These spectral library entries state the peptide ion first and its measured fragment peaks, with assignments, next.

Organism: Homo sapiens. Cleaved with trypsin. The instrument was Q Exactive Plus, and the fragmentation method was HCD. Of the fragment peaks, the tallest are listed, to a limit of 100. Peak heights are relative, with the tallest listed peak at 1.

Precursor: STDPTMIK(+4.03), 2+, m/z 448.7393
m=98.0600 h=0.17, m=101.0713 h=0.07, m=102.0552 h=0.06, m=104.0532 h=0.05 = imm(M), m=110.0715 h=0.05, m=115.0505 h=0.05
m=116.0707 h=0.65, m=120.0808 h=0.13, m=126.0552 h=0.05, m=127.0870 h=0.06, m=129.1021 h=0.11, m=131.0821 h=0.06
m=133.1278 h=0.10 = y1-H2O, m=134.1115 h=0.11 = y1-NH3, m=136.0758 h=0.37, m=137.1038 h=0.09, m=137.1167 h=0.13, m=143.0816 h=0.53
m=147.1147 h=0.11, m=149.0452 h=0.06, m=151.0421 h=0.04, m=151.1379 h=0.21 = y1, m=155.1275 h=0.14, m=157.0974 h=0.05
m=159.1130 h=0.54, m=161.0923 h=0.65 = a2, m=167.0556 h=0.08, m=171.0765 h=0.60 = b2-H2O, m=181.0983 h=0.08, m=185.0923 h=0.09
m=187.1083 h=0.09, m=187.1446 h=0.08, m=189.0871 h=0.46 = b2, m=199.0712 h=0.09, m=199.1075 h=0.09, m=201.0696 h=0.08
m=203.1047 h=0.10, m=204.1352 h=0.05, m=212.1481 h=0.04, m=213.0874 h=0.05, m=214.1196 h=0.05, m=217.0823 h=0.16
m=223.0639 h=0.04, m=231.0987 h=0.06, m=235.1441 h=0.09, m=242.1594 h=0.08, m=257.0953 h=0.05, m=262.1403 h=0.05
m=263.1404 h=0.04, m=264.2228 h=0.15 = y2, m=268.2116 h=0.08, m=286.1028 h=0.18 = b3-H2O, m=296.1247 h=0.11 = int. TDP-H2O, m=297.1846 h=0.15 = y5 2+
m=301.1148 h=0.05, m=302.1178 h=0.10, m=304.1146 h=0.05 = b3, m=312.1394 h=0.11 = int. PTM-H2O, m=314.1358 h=0.18 = int. TDP, m=320.6970 h=0.12
m=330.1497 h=0.22 = int. PTM, m=333.1762 h=0.07, m=343.0171 h=0.06, m=344.0168 h=0.12, m=359.0296 h=0.05, m=360.0286 h=0.16
m=361.0267 h=0.32, m=362.0265 h=0.51, m=363.0251 h=0.16, m=368.7222 h=0.05, m=369.2223 h=0.16, m=370.2307 h=0.04
m=371.2037 h=0.05, m=395.2623 h=0.12 = y3, m=405.2263 h=0.05 = y7 2+, m=415.2377 h=0.06, m=427.1645 h=0.13, m=439.7326 h=0.05 = prec-H2O 2+
m=443.2318 h=0.10 = int. PTMI, m=445.1748 h=0.11 = int. DPTM, m=480.2478 h=0.05, m=496.3135 h=0.12 = y4, m=542.3311 h=0.06, m=543.3329 h=0.10
m=558.2613 h=0.08, m=568.3189 h=0.07, m=575.3544 h=0.06 = y5-H2O, m=581.2922 h=0.06, m=592.3559 h=0.06, m=593.3636 h=1.00 = y5
m=619.3062 h=0.07, m=633.3357 h=0.08, m=639.3807 h=0.12, m=640.3849 h=0.26, m=669.3713 h=0.05, m=692.3335 h=0.05
m=708.3915 h=0.42 = y6, m=710.3376 h=0.15, m=737.4440 h=0.05, m=809.4384 h=0.05 = y7
Confidence: 99%

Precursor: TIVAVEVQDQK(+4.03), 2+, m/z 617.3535
m=133.1273 h=0.03 = y1-H2O, m=142.1223 h=0.02, m=143.1179 h=0.09 = int. VA-CO, m=151.1382 h=0.02 = y1, m=171.1131 h=0.12 = int. VA, m=173.1287 h=0.16
m=183.1129 h=0.01, m=185.1647 h=0.06 = int. IV-CO, m=187.1443 h=1.00 = a2, m=201.1234 h=0.20 = int. VE-CO, m=208.1592 h=0.01, m=213.1590 h=0.04 = int. IV
m=215.1392 h=0.53 = b2, m=225.1602 h=0.01, m=228.1341 h=0.03 = int. VQ, m=229.1181 h=0.04 = int. VE, m=237.1232 h=0.01, m=244.0926 h=0.03 = int. QD
m=244.1639 h=0.02, m=254.1497 h=0.01, m=261.1552 h=0.01, m=261.1866 h=0.02 = y2-H2O, m=262.1695 h=0.06 = y2-NH3, m=268.1644 h=0.01
m=269.1863 h=0.02, m=270.1817 h=0.03 = int. VAV, m=279.1965 h=0.07 = y2, m=288.2026 h=0.02, m=300.1568 h=0.04 = int. AVE, m=314.2076 h=0.20 = b3
m=328.1895 h=0.02 = int. VEV, m=339.1685 h=0.01 = int. EVQ-H2O, m=343.1614 h=0.02 = int. VQD, m=353.2188 h=0.01, m=357.1774 h=0.01 = int. EVQ, m=367.2341 h=0.02 = b4-H2O
m=371.2285 h=0.01, m=372.1521 h=0.02 = int. QDQ, m=385.2431 h=0.06 = b4, m=394.2228 h=0.08 = y3, m=399.2253 h=0.07 = int. VAVE, m=454.1926 h=0.01
m=471.2159 h=0.01, m=472.2043 h=0.02 = int. EVQD, m=479.3159 h=0.01, m=498.2924 h=0.02, m=504.2722 h=0.03 = y4-H2O, m=505.2555 h=0.04 = y4-NH3
m=522.2828 h=0.09 = y4, m=527.2759 h=0.01, m=571.2758 h=0.02, m=620.3464 h=0.01, m=621.3522 h=0.13 = y5, m=626.3543 h=0.01
m=642.3101 h=0.02, m=664.3923 h=0.01, m=721.4132 h=0.04, m=732.3853 h=0.02 = y6-H2O, m=733.3779 h=0.02, m=741.3791 h=0.03
m=749.3987 h=0.01, m=750.3932 h=0.19 = y6, m=770.3754 h=0.01, m=818.4150 h=0.01, m=819.4448 h=0.02, m=820.4482 h=0.02
m=822.4633 h=0.10, m=848.4481 h=0.01, m=849.4618 h=0.20 = y7, m=903.4919 h=0.02, m=918.4929 h=0.01, m=919.5004 h=0.03
m=920.5019 h=0.31 = y8, m=1002.5527 h=0.02, m=1018.5533 h=0.02, m=1019.5667 h=0.30 = y9, m=1019.8400 h=0.01, m=1034.6477 h=0.03
Confidence: 99%

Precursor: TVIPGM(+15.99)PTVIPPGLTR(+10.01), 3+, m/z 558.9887
m=151.1384 h=0.04, m=155.0818 h=0.15 = int. PG, m=159.0921 h=0.07, m=173.1287 h=0.92 = a2, m=175.1187 h=0.06, m=181.0980 h=0.04 = int. PT-H2O
m=181.1394 h=0.11, m=183.1491 h=0.05 = int. IP-CO, m=185.1279 h=0.10 = y1, m=187.1461 h=0.17 = int. LT-CO, m=190.0542 h=0.04, m=191.0851 h=0.43
m=199.1087 h=0.06 = int. PT, m=201.1234 h=0.96 = b2, m=207.1144 h=0.04, m=210.1241 h=0.05, m=211.1455 h=0.04 = int. IP, m=215.1397 h=0.06 = int. LT
m=216.0971 h=0.06, m=219.0803 h=0.17, m=253.1448 h=0.06, m=268.1650 h=0.05 = y2-H2O, m=277.1700 h=0.18 = y5 2+, m=280.1664 h=0.07
m=284.1617 h=0.04, m=289.1060 h=0.11, m=292.1653 h=0.08, m=302.1167 h=0.45 = int. PGM(+15.99), m=314.2076 h=0.13 = b3, m=323.7030 h=0.12
m=325.1889 h=0.05, m=325.6973 h=0.38 = y6 2+, m=334.1067 h=0.14, m=398.2094 h=0.08, m=405.0490 h=0.04, m=411.2612 h=0.05 = b4
m=415.2006 h=0.07 = int. IPGM(+15.99), m=418.2093 h=0.04, m=440.1943 h=0.05, m=441.2906 h=0.09, m=443.7048 h=0.04, m=456.2812 h=0.05 = y4
m=482.2078 h=0.14, m=500.2182 h=0.06 = int. PGM(+15.99)PT, m=508.2817 h=0.15, m=541.3124 h=0.07, m=549.3507 h=0.08, m=553.3351 h=0.45 = y5
m=556.3214 h=0.13, m=581.2792 h=0.12, m=587.3599 h=0.07, m=595.2897 h=0.07, m=599.2845 h=0.10 = int. PGM(+15.99)PTV, m=615.3238 h=0.05 = b6
m=621.4200 h=0.04, m=632.3684 h=0.11, m=646.2697 h=0.05, m=646.3939 h=0.18, m=648.3901 h=0.07, m=649.3793 h=0.08
m=650.3870 h=1.00 = y6, m=664.3746 h=0.08, m=671.3469 h=0.25, m=684.3774 h=0.12 = a7, m=712.3768 h=0.12 = b7, m=763.4761 h=0.25 = y7
m=781.4013 h=0.05, m=784.4272 h=0.20, m=862.5413 h=0.15 = y8, m=899.4599 h=0.56, m=1042.6349 h=0.06 = y10-H2O, m=1059.6576 h=0.05
m=1060.6481 h=0.24 = y10
Confidence: 95%